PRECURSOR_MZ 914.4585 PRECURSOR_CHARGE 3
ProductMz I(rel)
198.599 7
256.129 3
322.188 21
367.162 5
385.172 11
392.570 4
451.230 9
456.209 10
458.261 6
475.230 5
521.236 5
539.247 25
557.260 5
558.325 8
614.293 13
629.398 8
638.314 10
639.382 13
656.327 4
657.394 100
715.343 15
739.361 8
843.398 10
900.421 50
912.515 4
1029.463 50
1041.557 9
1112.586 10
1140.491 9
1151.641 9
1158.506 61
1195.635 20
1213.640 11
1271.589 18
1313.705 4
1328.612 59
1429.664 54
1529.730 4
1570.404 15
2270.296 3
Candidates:
1. KATGSLVPGTEATVTGIEEGQTYEFR 0.99
Molecular formula: C119H189N31O43
Matched intensity: 84%
Observed mass: 2740.354 Da
Stretches of unproven order: K1-L6, P8-T10, F25-R26
Fragment annotation: 256.129 -> internal-PGT, 322.188 -> y2, 385.172 -> internal-PGTE, 451.230 -> y3, 456.209 -> internal-PGTEA, 557.260 -> internal-PGTEAT, 558.325 -> b6, 614.293 -> y4, 629.398 -> a7, 639.382 -> b7-H2O, 657.394 -> b7, 715.343 -> y5, 843.398 -> y6, 900.421 -> y7, 912.515 -> b10, 1029.463 -> y8, 1041.557 -> b11, 1112.586 -> b12, 1140.491 -> y9-H2O, 1158.506 -> y9, 1195.635 -> b13-H2O, 1213.640 -> b13, 1271.589 -> y10, 1328.612 -> y11, 1429.664 -> y12

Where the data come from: Sample: Schistosoma mansoni. Recorded for this sample: material: esophageal fragment; time: adult, 45 days after mouse infection. Digestion: trypsin.